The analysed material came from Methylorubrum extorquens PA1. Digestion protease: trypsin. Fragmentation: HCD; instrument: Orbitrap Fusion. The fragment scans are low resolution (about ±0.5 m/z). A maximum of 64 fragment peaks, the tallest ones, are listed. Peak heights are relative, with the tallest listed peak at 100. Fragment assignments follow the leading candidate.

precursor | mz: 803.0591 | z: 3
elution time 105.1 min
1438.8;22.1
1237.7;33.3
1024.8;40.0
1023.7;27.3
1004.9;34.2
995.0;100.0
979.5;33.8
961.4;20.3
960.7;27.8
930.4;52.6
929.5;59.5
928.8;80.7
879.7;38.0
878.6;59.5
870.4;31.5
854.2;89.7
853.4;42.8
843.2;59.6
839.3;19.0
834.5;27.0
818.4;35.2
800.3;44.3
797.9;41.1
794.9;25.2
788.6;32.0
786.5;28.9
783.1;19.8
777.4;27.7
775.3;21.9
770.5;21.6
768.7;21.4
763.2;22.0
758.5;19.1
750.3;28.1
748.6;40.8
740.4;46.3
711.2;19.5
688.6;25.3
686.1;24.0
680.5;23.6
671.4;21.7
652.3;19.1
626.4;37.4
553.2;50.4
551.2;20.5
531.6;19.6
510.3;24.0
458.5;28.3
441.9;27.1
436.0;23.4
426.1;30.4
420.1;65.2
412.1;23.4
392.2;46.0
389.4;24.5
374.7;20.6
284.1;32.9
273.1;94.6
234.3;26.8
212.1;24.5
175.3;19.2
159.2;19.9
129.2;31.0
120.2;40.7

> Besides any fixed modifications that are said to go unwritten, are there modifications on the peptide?
Yes. Modification(s): carbamylation on the N-terminus.

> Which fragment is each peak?
284.1 y2, 510.3 y4, 740.4 y6, 853.4 y7, 1023.7 y9, 843.2 y15(2+), 878.6 y16(2+), 928.8 y17(2+), 995.0 y18(2+), 273.1 b2, 420.1 b3, 551.2 b4, 652.3 b5, 834.5 b15(2+), 129.2 y1-H2O, 392.2 a3, 750.3 y13(2+) or y20(3+), 120.2 imm F

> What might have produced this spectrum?
[Carbamyl]-DNFMTADAAKEFGLIDDILHK (prob. 0.90)

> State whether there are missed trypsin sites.
Yes: after K10 (1 in all).

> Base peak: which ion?
Peak at m/z 995.0, assigned y18(2+): the last 18 residues (MTADAAKEFGLIDDILHK), charge 2+.